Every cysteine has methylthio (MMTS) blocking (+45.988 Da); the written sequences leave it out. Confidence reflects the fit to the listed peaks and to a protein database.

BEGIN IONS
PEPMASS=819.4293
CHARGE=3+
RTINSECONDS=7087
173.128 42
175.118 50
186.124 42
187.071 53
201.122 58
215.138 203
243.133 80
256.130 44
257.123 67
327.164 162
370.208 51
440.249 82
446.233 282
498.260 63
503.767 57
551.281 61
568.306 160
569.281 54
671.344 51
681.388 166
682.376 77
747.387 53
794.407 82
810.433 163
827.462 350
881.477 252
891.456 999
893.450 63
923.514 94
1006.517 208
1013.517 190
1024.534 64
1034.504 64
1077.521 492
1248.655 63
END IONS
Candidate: LEPGTAIGAIGAQSIGEPGTQM(ox)TLK
Estimated confidence: 90%
Modified residues: oxidation on M22; Monoisotopic mass: 2455.2628 Da; Mass error: +1.3 ppm; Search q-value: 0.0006; Taxon: Saccharomyces cerevisiae; Residues the ladder does not order: L1-E2, P3-T5, A6-I7, G8-A9, G11-I15, G16-E17, G19-K25
Peak labels:
173.128 int. SI-CO
187.071 int. GE
201.122 int. SI
215.138 a2+
243.133 b2+
256.130 int. PGT
257.123 int. GAQ
327.164 int. PGTA
370.208 int. IGAQ
440.249 int. PGTAI
446.233 y8++
498.260 b5+
551.281 b6-H2O+
682.376 b7+
794.407 y7+
810.433 b9+
827.462 y8-CH4SO+
891.456 y8+
923.514 b10+
1013.517 y10-CH4SO+
1077.521 y10+
1248.655 b14-H2O+

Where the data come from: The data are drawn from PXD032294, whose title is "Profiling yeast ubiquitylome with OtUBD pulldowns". Taxon: Saccharomyces cerevisiae. Protein digestion was performed with trypsin. Acquired on Q Exactive.